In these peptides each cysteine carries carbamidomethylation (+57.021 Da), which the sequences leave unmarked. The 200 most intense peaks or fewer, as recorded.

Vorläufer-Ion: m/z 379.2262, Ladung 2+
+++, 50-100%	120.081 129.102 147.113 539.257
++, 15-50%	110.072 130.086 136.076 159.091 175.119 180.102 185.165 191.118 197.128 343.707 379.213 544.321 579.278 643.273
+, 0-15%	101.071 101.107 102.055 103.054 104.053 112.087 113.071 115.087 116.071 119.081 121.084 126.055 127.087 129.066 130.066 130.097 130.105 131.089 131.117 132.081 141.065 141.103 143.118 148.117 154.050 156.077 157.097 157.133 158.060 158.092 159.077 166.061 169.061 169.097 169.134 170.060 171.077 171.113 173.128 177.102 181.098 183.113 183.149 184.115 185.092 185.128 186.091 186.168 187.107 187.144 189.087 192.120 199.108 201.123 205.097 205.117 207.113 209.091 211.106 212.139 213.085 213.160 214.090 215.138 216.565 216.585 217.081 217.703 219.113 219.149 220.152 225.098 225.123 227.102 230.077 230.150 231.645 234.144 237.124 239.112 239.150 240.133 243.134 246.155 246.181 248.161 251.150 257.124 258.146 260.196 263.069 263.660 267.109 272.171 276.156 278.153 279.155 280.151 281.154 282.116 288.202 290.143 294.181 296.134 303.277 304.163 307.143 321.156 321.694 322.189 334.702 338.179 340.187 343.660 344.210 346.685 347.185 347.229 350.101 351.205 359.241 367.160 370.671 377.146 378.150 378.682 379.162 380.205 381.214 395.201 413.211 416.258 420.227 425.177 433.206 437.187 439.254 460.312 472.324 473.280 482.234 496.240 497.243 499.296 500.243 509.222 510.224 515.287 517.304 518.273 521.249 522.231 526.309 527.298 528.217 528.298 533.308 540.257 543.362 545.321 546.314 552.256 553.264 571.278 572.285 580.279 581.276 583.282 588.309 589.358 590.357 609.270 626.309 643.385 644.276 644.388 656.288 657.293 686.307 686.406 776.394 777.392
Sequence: APELVTK
Reliability: 99%
Molecular formula: C34H60N8O11 | Calculated monoisotopic mass: 756.4382 Da | Precursor error: -0.4 ppm | Share of listed intensity explained: 21% | Backbone bonds with an ion: 6 of 6 | Protein match: Unconventional myosin-XVIIIa (MYO18A, Q92614) | Protein positions: 193-199
Peaks accounted for: 147.11 [y1]; 248.16 [y2]; 347.23 [y3]; 460.31 [y4]; 589.36 [y5]; 686.41 [y6]; 343.71 [y6^2]; 169.10 [b2]; 129.10 [y1-18]; 130.09 [y1-17]; 230.15 [y2-18]; 334.70 [y6-18^2]; 141.10 [a2]; 101.11 [imm(K)]; 102.06 [imm(E)]; 131.09 [y1-17 iso1]; 148.12 [y1 iso1]; 344.21 [y6^2 iso1]; 590.36 [y5 iso1]

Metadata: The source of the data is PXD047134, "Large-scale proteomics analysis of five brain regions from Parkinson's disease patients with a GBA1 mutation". The material is from Homo sapiens. Recorded for this sample: material: brain tissue; clinical group: idiopathic Parkinson's disease. Proteins were digested with trypsin. These are HCD spectra acquired on Q Exactive HF.